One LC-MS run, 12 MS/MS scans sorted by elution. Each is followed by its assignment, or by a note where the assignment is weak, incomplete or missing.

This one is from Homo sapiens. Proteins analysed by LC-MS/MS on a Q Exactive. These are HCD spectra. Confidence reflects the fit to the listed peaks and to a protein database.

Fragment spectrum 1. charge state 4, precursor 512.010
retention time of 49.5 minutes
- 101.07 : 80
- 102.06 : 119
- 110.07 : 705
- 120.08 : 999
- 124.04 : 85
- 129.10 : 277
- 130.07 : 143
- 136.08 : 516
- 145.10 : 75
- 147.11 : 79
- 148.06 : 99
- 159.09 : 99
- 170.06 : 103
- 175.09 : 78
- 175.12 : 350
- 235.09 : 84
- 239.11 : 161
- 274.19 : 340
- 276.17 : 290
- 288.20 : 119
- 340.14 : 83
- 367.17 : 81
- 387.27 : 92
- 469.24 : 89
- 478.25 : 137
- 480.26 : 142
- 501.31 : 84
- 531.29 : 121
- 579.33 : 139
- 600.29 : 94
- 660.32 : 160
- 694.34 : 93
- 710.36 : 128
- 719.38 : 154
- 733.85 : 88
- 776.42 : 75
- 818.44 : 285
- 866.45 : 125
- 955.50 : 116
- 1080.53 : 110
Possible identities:
1. LTHQVFNSYHSETNIVR - 99%
Mods: none
Chemical formula: C90H137N27O28
Peak labels:
immonium Q	101.07
immonium E	102.06
immonium H	110.07
immonium F	120.08
immonium Y	136.08
y1	175.12
TH internal	239.11
y2	274.19
THQ internal	367.17
y3	387.27
y8-H2O^2	469.24
y8^2	478.25
b4	480.26
y4	501.31
b5	579.33
y11^2	660.32
y12^2	733.85
y7	818.44
y8	955.50

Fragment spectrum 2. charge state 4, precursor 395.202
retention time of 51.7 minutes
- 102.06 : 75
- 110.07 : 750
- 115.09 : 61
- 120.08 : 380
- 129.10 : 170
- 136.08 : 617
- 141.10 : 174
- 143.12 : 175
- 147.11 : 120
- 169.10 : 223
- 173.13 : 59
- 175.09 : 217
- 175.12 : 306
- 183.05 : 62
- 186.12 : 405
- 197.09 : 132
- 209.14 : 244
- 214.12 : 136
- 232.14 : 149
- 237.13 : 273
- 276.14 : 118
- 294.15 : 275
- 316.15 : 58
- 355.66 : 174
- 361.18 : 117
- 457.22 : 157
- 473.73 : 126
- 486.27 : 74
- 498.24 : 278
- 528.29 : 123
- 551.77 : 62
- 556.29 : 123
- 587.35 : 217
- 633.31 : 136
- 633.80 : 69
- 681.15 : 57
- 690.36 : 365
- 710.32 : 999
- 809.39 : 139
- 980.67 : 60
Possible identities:
1. VNVYGVHVPDHEGR - 99%
Mods: none
Chemical formula: C69H104N22O21
Peak labels:
immonium E	102.06
immonium H	110.07
immonium Y	136.08
y1	175.12
a2	186.12
b2-NH3	197.09
VH-CO internal	209.14
b2	214.12
y2	232.14
VH internal	237.13
GVH internal	294.15
y8^3	316.15
y6^2	355.66
y3	361.18
YGVH internal	457.22
y8^2	473.73
y4	498.24
y10^2	551.77
y11^2	633.31
y6	710.32
y7	809.39

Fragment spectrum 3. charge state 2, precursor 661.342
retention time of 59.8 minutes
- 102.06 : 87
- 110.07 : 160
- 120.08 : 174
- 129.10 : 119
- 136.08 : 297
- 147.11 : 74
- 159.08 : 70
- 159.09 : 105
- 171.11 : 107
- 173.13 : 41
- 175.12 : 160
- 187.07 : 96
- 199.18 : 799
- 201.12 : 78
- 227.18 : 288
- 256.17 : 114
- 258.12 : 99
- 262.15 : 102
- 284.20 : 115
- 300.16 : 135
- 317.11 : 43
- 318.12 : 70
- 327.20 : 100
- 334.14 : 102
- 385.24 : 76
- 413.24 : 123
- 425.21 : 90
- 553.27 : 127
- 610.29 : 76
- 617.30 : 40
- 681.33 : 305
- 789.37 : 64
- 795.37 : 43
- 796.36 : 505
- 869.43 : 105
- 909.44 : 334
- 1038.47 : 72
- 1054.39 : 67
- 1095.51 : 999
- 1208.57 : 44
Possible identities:
1. LLGEIDQQYSR - 99%
Mods: none
Chemical formula: C57H92N16O20
Peak labels:
immonium E	102.06
immonium Y	136.08
GE-CO internal	159.08
LG internal	171.11
y1	175.12
GE internal	187.07
a2	199.18
b2	227.18
y2	262.15
b3	284.20
LGE internal	300.16
a4	385.24
b4	413.24
y3	425.21
y4	553.27
y5	681.33
y6	796.36
y7	909.44
y8	1038.47
y9	1095.51

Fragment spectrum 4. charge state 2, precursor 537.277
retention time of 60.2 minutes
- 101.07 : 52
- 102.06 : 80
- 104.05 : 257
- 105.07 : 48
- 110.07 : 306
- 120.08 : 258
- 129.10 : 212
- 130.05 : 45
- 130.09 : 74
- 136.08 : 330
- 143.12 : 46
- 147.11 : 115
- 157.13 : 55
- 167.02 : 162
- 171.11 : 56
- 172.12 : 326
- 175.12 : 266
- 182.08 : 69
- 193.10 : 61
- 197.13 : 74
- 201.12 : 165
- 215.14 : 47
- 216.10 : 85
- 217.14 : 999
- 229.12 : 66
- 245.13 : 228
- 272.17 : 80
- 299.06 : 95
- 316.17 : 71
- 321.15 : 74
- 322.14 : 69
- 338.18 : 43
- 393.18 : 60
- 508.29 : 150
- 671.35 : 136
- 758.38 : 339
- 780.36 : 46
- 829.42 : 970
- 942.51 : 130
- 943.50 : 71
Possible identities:
1. MLASYAVYR - 99%
Mods: none
Chemical formula: C49H76N12O13S
Peak labels:
immonium M	104.05
immonium Y	136.08
AV-CO internal	143.12
AV internal	171.11
y1	175.12
a2	217.14
b2	245.13
b3	316.17
y2-NH3	321.15
ASY internal	322.14
y2	338.18
ASYA internal	393.18
y4	508.29
y5	671.35
y6	758.38
y7	829.42
y8	942.51

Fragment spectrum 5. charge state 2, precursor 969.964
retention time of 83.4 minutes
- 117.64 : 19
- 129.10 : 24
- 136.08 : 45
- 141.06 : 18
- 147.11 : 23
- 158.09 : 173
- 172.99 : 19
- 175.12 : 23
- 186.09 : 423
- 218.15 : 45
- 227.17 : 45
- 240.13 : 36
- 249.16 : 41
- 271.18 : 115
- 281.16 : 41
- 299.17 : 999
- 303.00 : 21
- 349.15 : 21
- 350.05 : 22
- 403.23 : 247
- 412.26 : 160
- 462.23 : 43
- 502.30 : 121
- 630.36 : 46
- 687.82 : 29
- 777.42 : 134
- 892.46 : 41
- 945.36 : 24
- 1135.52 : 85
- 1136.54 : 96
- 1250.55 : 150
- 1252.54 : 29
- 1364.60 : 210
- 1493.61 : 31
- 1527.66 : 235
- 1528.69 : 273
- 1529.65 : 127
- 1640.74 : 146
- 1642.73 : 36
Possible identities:
1. NAIIYNN[+0.9840]NEDFQVGQAK - 65%
2. NAIIYNNN[+0.9840]EDFQVGQAK - 25%
3. NAIIYN[+0.9840]NNEDFQVGQAK - 10%
Peak labels (top candidate):
y1-H2O	129.10
immonium Y	136.08
y1	147.11
a2	158.09
b2	186.09
y2	218.15
II internal	227.17
a3	271.18
b3-H2O	281.16
b3	299.17
y4	403.23
b4	412.26
y5	502.30
y6	630.36
y7	777.42
y8	892.46
y10	1135.52
y10 13C	1136.54
y11	1250.55
y12	1364.60
y13	1527.66
y14	1640.74

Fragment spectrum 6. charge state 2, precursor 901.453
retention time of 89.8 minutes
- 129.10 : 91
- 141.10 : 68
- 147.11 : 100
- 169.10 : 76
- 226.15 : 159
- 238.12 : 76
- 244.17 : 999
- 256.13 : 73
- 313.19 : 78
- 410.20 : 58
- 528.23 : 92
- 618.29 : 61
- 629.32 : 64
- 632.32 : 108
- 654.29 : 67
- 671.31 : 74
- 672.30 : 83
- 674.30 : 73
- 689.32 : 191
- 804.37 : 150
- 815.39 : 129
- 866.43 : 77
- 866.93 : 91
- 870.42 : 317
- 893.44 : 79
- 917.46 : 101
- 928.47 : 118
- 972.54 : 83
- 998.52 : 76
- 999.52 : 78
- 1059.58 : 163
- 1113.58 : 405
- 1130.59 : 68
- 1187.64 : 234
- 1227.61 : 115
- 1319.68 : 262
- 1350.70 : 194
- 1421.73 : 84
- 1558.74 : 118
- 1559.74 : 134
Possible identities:
1. APGTTFNPVIGDSSVDPK - 90%
Mods: none
Chemical formula: C79H124N20O28
Peak labels:
y1-H2O	129.10
a2	141.10
y1	147.11
b2	169.10
y2-H2O	226.15
PGT-H2O internal	238.12
y2	244.17
PGT internal	256.13
b5-H2O	410.20
y6	632.32
b7-H2O	671.31
b7-NH3	672.30
b7	689.32
y8	804.37
y9	917.46
b10	998.52
b10 13C	999.52
y11	1113.58
y12	1227.61
b16	1558.74
y15-NH3	1559.74

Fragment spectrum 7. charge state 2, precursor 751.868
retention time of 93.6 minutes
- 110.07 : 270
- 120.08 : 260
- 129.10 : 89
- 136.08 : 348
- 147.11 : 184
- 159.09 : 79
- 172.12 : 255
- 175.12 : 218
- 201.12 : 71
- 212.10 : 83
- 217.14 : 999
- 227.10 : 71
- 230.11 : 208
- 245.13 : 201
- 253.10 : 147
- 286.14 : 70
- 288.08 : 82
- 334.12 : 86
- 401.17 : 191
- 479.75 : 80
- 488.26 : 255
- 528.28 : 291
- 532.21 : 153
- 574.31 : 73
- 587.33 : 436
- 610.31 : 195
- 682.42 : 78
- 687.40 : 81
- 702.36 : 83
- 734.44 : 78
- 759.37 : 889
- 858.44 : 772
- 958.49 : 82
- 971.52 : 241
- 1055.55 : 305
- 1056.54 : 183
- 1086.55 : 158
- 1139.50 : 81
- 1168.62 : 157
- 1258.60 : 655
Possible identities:
1. MIGDDIVGDVGGAQR - 99%
Mods: none
Chemical formula: C61H103N19O23S
Peak labels:
y1	175.12
a2	217.14
b2	245.13
IGD internal	286.14
GDD internal	288.08
IGDD internal	401.17
y5	488.26
b5	532.21
y6	587.33
y7	702.36
y8	759.37
y9	858.44
y10	971.52
y11	1086.55
y13	1258.60

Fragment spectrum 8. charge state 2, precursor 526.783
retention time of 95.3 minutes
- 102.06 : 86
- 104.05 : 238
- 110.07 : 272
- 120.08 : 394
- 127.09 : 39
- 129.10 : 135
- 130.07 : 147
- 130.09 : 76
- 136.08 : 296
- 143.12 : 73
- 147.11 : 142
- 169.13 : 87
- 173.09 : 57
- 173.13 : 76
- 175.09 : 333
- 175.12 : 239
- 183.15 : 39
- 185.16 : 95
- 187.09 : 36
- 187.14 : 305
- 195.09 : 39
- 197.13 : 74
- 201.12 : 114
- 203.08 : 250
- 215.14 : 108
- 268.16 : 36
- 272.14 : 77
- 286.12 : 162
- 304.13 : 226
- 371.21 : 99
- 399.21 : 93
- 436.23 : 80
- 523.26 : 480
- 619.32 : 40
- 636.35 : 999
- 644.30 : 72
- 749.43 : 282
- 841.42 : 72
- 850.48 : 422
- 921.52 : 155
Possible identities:
1. MATILSFNR - 99%
Mods: none
Chemical formula: C46H77N13O13S
Peak labels:
immonium M	104.05
immonium F	120.08
AT internal	173.09
LS-CO internal	173.13
a2	175.09
y1	175.12
TI-CO internal	187.14
TI-H2O internal	197.13
LS internal	201.12
b2	203.08
TI internal	215.14
y2-NH3	272.14
b3-H2O	286.12
b3	304.13
b4-H2O	399.21
y3	436.23
y4	523.26
y5-NH3	619.32
y5	636.35
y6	749.43
y7	850.48
y8	921.52

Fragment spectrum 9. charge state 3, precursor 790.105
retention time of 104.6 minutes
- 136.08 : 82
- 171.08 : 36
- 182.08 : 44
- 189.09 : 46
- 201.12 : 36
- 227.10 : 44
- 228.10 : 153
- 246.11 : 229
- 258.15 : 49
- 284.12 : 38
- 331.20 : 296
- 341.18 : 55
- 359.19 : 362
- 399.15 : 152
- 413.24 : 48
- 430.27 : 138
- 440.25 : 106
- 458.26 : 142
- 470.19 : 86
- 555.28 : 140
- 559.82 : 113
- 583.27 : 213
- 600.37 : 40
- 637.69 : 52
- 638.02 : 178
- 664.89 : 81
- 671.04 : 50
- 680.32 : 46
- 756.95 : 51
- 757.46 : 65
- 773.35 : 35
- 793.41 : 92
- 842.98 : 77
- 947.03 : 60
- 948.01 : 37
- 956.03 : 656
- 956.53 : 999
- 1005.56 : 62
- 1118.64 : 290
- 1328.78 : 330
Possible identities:
1. TSGLVPEGDALPIPGAHRPGVVTK - 90%
Mods: none
Chemical formula: C105H174N30O32
Peak labels:
b2-H2O	171.08
b2	189.09
VT internal	201.12
PE internal	227.10
b3-H2O	228.10
b3	246.11
SGL internal	258.15
PEG internal	284.12
a4	331.20
b4-H2O	341.18
b4	359.19
PEGD internal	399.15
a5	430.27
b5-H2O	440.25
b5	458.26
PEGDA internal	470.19
y11^2	559.82
PEGDAL internal	583.27
y6	600.37
y13^2	664.89
y15^2	756.95
y17^2	842.98
y19-H2O^2	947.03
y19^2	956.03
y19^2 13C	956.53
y20^2	1005.56
y11	1118.64
y13	1328.78

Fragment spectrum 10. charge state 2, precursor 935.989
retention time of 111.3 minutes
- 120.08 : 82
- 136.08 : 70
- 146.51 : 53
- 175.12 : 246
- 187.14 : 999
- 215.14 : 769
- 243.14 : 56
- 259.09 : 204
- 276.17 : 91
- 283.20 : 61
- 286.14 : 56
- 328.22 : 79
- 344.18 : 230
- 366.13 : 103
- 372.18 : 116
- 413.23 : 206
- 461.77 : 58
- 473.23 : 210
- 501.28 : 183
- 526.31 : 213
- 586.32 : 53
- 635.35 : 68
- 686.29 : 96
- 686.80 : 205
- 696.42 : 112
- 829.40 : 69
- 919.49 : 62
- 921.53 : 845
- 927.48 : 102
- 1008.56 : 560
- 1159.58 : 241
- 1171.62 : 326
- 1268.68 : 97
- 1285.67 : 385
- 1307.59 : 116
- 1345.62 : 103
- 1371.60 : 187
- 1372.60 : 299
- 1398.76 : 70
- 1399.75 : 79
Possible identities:
1. TIEELNYSPQGILHTR - 99%
Mods: none
Chemical formula: C82H131N23O27
Peak labels:
immonium Y	136.08
y1	175.12
a2	187.14
b2	215.14
IE internal	243.14
EE internal	259.09
y2	276.17
b3	344.18
IEE internal	372.18
y3	413.23
b4	473.23
y4	526.31
y10^2	586.32
y6	696.42
y8	921.53
parent-NH3^2	927.48
y9	1008.56
y10	1171.62
y11	1285.67
y12	1398.76

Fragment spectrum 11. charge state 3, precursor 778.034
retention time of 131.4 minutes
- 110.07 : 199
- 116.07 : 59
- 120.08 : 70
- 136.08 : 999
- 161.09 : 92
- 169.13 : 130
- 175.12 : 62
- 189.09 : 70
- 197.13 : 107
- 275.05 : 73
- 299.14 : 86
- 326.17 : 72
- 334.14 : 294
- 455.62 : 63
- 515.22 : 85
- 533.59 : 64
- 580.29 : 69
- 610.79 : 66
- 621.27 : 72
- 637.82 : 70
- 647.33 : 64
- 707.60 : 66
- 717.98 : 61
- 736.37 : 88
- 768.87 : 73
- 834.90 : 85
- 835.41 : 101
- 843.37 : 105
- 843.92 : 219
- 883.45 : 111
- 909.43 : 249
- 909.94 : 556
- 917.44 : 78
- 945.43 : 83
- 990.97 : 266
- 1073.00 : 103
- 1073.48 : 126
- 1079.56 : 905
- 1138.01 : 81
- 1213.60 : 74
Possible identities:
1. STYYMEGNLGHPVFQTQFGR - 90%
Mods: none
Chemical formula: C105H150N28O31S
Peak labels:
immonium H	110.07
immonium F	120.08
immonium Y	136.08
a2	161.09
PV-CO internal	169.13
y1	175.12
b2	189.09
PV internal	197.13
b3-H2O	334.14
b4	515.22
y6	736.37
y15-NH3^2	835.41
y15^2	843.92
y7	883.45
y16^2	909.43
y17^2	990.97
y9	1079.56

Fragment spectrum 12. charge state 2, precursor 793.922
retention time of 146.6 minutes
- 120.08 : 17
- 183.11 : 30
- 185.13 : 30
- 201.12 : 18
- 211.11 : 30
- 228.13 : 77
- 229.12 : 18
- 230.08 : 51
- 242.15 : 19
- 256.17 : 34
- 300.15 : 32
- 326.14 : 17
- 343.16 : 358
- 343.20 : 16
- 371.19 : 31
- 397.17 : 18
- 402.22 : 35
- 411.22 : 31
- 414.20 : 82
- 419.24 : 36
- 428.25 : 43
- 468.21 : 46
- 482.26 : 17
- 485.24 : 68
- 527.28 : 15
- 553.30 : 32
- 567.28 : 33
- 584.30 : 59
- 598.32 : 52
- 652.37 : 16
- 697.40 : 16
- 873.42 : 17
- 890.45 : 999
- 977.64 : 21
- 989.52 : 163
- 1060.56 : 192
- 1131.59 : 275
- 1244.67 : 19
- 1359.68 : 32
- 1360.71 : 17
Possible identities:
1. LNDIAAVPATAMPFR - 99%
Mods: none
Chemical formula: C71H115N19O20S
Peak labels:
immonium F	120.08
IA internal	185.13
DI-CO internal	201.12
b2-NH3	211.11
b2	228.13
DI internal	229.12
ND internal	230.08
AAV internal	242.15
IAA internal	256.17
DIA internal	300.15
b3-NH3	326.14
b3	343.16
DIAA internal	371.19
y3-NH3	402.22
NDIA internal	414.20
y3	419.24
b5	527.28
b6	598.32
b7	697.40
y8-NH3	873.42
y8	890.45
y9	989.52
y10	1060.56
y11	1131.59
y12	1244.67